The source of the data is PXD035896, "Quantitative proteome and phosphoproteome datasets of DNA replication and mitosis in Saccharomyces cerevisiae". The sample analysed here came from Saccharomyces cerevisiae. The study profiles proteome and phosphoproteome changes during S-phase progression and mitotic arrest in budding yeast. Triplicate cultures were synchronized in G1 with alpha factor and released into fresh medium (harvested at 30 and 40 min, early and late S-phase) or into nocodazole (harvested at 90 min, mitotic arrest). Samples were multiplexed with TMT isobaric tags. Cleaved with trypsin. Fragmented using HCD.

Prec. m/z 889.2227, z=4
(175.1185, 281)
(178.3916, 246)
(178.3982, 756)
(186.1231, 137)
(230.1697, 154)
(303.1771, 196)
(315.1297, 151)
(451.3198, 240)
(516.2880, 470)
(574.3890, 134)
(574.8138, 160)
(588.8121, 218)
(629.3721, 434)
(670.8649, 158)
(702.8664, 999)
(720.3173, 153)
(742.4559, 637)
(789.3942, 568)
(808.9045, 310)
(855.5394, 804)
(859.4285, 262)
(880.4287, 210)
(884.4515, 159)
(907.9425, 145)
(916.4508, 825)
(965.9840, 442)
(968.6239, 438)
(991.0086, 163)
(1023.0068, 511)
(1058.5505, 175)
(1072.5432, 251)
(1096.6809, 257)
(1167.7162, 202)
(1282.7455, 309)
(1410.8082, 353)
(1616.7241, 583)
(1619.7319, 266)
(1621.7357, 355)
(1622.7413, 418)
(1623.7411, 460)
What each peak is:
| m/z | ion |
|---|---|
| 175.1185 | y1 |
| 303.1771 | y2 |
| 516.2880 | y4 |
| 629.3721 | y5 |
| 742.4559 | y6 |
| 855.5394 | y7 |
| 968.6239 | y8 |
| 1096.6809 | y9 |
| 1167.7162 | y10 |
| 1282.7455 | y11 |
| 1410.8082 | y12 |
| 574.3890 | b3 |
| 588.8121 | b8^2 |
| 702.8664 | b10^2 |
| 808.9045 | b12^2 |
| 859.4285 | b13^2 |
| 916.4508 | b14^2 |
| 965.9840 | b15^2 |
| 1023.0068 | b16^2 |
| 1072.5432 | b17^2 |
| 907.9425 | b14-NH3^2 |
| 315.1297 | int(QDA) |
Best hit: (tmtpro)-GIVFM(ox)NGHVEPDTNVNVQDAQLLLLNVQR (very strong, 99%)
Chemical formula: C149[13C]7H254N42[15N]2O48S
Error: -1.9 ppm
Bond coverage: 19 of 28
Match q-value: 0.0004
Protein match: Protein ATP11, mitochondrial (ATP11, P32453)
Residues: 247-275
Neutral mass: 3552.862 Da
Residues the ladder does not order: G1-V3, F4-H8, V9-E10, P11-D12, N26-V27